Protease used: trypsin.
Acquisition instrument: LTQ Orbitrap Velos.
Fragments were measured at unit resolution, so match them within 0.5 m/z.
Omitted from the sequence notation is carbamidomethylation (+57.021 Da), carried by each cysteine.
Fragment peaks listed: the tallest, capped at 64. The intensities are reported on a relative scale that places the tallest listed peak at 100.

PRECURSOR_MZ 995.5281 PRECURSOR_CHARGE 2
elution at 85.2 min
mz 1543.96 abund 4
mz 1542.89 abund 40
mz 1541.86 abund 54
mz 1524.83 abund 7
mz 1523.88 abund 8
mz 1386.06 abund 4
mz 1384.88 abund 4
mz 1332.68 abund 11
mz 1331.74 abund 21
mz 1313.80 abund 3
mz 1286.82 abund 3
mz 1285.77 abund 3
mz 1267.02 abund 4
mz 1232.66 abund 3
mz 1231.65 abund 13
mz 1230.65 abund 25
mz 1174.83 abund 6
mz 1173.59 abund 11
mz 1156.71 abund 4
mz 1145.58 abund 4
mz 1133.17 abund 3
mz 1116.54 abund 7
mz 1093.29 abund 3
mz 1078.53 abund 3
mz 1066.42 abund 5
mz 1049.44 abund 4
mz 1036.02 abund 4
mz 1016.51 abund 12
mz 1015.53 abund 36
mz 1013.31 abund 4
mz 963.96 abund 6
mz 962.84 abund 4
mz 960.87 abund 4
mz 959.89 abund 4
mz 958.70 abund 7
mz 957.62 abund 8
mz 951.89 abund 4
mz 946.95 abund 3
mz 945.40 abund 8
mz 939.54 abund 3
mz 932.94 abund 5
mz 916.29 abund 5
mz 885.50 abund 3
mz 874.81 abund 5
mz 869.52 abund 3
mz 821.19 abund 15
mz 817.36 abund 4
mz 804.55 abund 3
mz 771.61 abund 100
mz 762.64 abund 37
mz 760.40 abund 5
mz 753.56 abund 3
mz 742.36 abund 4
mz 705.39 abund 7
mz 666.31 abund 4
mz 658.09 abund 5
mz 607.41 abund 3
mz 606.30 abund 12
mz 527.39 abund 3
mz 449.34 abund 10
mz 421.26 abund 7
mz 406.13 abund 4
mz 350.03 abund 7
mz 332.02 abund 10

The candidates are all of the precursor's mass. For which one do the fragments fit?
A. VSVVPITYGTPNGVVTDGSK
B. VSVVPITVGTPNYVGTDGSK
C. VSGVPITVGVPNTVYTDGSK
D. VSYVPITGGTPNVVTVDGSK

VSYVPITGGTPNVVTVDGSK, candidate D.

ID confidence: 0.99
Explained peaks: 406.13: y4; 606.30: y6 +TV; 705.39: y7 +V; 804.55: y8 +V; 1015.53: y10 +PN; 1116.54: y11 +T; 1173.59: y12 +G; 1230.65: y13 +G; 1331.74: y14 +T; 666.31: y14++; 1541.86: y16 +PI; 771.61: y16++; 821.19: y17++ +V; 350.03: b3 +VSY; 449.34: b4 +V; 760.40: b7 +PIT; 817.36: b8 +G; 1285.77: b13; 1384.88: b14 +V; 1523.88: y16-H2O; 762.64: y16-H2O++; 332.02: b3-H2O; 742.36: b7-H2O; 957.62: b10-H2O; 421.26: a4; 607.41: y6 iso1; 1016.51: y10 iso1; 1231.65: y13 iso1; 1286.82: b13 iso1; 1332.68: y14 iso1; 1542.89: y16 iso1